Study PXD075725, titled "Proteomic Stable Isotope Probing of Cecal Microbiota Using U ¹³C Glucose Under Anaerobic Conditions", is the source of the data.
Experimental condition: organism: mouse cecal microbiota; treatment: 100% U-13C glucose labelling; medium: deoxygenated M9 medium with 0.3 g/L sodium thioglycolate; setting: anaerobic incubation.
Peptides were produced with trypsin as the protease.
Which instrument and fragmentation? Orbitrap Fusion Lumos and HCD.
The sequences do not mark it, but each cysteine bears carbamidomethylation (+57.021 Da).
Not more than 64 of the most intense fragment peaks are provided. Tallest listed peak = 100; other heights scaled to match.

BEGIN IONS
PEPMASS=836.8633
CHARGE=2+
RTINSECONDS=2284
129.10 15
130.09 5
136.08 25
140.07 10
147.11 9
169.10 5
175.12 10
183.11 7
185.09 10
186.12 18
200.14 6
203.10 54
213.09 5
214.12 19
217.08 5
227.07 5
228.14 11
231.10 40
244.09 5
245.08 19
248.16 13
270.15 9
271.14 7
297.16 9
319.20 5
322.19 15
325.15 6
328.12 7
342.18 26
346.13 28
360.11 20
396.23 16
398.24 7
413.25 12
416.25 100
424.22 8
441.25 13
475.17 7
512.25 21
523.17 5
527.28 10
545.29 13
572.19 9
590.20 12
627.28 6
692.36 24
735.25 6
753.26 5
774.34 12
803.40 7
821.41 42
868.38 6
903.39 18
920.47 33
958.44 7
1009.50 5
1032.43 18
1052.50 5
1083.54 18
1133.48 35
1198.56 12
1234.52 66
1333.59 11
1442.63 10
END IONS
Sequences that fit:
1. TEDEDYVEFEPATK (confidence 0.99)
PTMs: none
Molecular formula: C73H105N15O30
Calculated monoisotopic mass: 1671.7152 Da
Mass error: -1.9 ppm
Cleavages seen: 12 of 13
Measured neutral mass: 1671.712 Da
Stretches of unproven order: T1-E2
Peak identities: 147.11 y1, 248.16 y2, 319.20 y3, 416.25 y4, 545.29 y5, 692.36 y6, 821.41 y7, 920.47 y8, 1083.54 y9, 1198.56 y10, 1442.63 y12, 231.10 b2, 346.13 b3, 475.17 b4, 590.20 b5, 753.26 b6, 129.10 y1-H2O, 130.09 y1-NH3, 398.24 y4-H2O, 527.28 y5-H2O, 803.40 y7-H2O, 213.09 b2-H2O, 328.12 b3-H2O, 572.19 b5-H2O, 735.25 b6-H2O, 203.10 a2, 169.10 int(PA), 217.08 int(ED-CO), 227.07 int(ED-H2O), 245.08 int(ED), 270.15 int(PAT), 360.11 int(DED), 523.17 int(DEDY), 136.08 immonium Y